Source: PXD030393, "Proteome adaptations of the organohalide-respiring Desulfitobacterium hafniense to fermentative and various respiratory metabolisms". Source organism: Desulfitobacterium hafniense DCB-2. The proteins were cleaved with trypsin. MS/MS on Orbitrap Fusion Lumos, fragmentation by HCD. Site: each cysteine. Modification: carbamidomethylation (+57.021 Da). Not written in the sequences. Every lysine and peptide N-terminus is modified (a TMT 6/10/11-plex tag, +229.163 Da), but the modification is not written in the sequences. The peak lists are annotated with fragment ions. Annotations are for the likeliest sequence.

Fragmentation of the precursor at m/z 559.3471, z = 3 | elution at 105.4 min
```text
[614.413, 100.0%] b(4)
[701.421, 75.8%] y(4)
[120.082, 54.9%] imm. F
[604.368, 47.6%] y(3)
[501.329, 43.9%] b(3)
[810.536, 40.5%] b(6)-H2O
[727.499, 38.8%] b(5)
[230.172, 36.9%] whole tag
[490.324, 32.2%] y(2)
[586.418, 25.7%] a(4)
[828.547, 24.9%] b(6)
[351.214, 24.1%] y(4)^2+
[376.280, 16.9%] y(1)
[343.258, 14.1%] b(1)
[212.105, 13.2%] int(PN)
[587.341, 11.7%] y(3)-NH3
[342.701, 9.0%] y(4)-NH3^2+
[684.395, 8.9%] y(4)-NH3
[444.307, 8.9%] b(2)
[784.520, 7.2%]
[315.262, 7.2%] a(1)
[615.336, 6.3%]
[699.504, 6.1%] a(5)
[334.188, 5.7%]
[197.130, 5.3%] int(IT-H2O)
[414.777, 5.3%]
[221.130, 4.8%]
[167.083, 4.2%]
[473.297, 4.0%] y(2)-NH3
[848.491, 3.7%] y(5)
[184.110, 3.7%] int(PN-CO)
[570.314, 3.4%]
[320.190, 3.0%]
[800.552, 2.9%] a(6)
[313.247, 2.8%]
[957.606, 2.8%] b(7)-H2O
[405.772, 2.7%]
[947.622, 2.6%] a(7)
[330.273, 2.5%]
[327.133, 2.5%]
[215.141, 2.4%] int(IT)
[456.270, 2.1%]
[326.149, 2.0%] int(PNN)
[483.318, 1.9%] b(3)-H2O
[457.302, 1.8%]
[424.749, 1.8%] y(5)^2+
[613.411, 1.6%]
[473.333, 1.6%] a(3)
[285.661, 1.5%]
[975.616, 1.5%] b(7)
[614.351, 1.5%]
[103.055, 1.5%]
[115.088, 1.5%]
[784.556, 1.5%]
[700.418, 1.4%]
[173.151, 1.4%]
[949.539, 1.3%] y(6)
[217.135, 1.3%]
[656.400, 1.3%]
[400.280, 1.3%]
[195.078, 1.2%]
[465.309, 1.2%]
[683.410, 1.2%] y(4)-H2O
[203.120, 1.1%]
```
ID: ITGLITFPNNK, almost certain
Modifications: only the fixed ones
Monoisotopic mass: 1675.0074 Da
Mass error: +7.2 ppm
Intensity explained: 90%
Bond coverage: 10 of 10
Protein: Aldehyde oxidase and xanthine dehydrogenase molybdopterin binding (Dhaf_3146, B8G1B6)
Position in protein: 251-261
Precursor neutral mass: 1675.019 Da